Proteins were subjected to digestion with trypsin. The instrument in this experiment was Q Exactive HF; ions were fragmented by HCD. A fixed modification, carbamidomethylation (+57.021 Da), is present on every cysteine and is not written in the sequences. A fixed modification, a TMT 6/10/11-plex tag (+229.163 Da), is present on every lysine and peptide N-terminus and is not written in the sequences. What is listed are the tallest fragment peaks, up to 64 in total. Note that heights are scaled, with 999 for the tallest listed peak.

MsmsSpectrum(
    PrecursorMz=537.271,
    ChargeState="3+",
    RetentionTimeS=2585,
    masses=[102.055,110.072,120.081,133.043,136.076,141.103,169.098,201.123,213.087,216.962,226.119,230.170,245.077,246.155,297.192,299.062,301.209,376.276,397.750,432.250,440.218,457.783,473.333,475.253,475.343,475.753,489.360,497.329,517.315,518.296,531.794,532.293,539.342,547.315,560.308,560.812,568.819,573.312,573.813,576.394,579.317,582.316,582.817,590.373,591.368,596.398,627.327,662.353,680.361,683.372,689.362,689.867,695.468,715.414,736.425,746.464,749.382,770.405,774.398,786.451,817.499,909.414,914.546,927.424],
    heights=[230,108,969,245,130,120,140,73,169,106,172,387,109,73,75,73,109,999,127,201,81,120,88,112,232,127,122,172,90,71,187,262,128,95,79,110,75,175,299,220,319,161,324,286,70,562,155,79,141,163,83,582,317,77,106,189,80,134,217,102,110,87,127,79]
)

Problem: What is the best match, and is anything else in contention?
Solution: MAFTCSFCK
Confidence in the match: high, 99%

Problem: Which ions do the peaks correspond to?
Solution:
  120.08 imm F
  133.04 imm C(cam)
  230.17 intact tag
  376.28 y1
  432.25 b2
  518.30 y2-H2O
  579.32 b3
  662.35 b4-H2O
  680.36 b4
  683.37 y3
  770.41 y4
  909.41 b6-H2O
  927.42 b6

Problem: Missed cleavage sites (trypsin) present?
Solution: Zero.

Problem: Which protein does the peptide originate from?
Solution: DBIRD complex subunit ZNF326 (Zfp326, A0ABK0LL74), residues 498 to 506; the same sequence is also encoded elsewhere (other genes: 1).